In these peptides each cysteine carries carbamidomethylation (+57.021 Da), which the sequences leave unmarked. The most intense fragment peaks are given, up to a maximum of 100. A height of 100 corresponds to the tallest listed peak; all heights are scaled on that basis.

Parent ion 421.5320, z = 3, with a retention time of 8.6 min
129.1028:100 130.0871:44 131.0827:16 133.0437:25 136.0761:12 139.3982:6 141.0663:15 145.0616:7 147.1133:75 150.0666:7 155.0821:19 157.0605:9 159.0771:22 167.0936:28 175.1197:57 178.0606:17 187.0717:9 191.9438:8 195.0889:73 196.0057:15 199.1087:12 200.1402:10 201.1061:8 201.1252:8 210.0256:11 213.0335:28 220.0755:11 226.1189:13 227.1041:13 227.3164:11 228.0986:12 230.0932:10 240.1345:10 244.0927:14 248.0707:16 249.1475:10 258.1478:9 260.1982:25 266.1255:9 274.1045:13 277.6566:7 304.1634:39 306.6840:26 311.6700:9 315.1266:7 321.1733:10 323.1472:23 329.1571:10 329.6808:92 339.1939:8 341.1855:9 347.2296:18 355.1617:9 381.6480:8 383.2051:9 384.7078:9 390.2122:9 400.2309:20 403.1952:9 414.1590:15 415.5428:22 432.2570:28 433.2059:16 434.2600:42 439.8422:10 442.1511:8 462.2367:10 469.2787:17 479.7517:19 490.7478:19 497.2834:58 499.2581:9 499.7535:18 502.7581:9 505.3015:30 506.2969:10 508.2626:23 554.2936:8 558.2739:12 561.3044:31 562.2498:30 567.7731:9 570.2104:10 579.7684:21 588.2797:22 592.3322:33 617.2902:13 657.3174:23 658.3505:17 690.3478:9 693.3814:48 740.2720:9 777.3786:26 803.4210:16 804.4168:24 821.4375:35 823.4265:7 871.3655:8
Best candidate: SCGHQTSASSLK (confidence 99%)
Molecular formula: C49H83N17O20S
Precursor error: +1.6 ppm
Protein: Ras-related GTP-binding protein C (RRAGC, Q9HB90)
Position in protein: 376-387
Protein's organism: Homo sapiens
Observed mass: 1261.574 Da
Residues the ladder does not order: none
Peak assignments: 129.1028 [y1-H2O], 147.1133 [y1], 693.3814 [y7], 130.0871 [y1-NH3], 434.2600 [y4], 821.4375 [y8], 592.3322 [y6], 505.3015 [y5], 133.0437 [imm(C(cam))], 260.1982 [y2], 804.4168 [y8-NH3], 323.1472 [GHQ internal], 508.2626 [y10^2+], 588.2797 [y11^2+], 579.7684 [y11-NH3^2+], 479.7517 [y9^2+], 347.2296 [y3], 499.7535 [y10-NH3^2+], 803.4210 [y8-H2O], 248.0707 [b2], 414.1590 [a4], 220.0755 [a2], 570.2104 [b5], 499.2581 [y10-H2O^2+], 442.1511 [b4]

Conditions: The sample was prepared from Homo sapiens. The peptides come from proteins digested with trypsin. Recorded with HCD fragmentation (instrument: Q Exactive HF).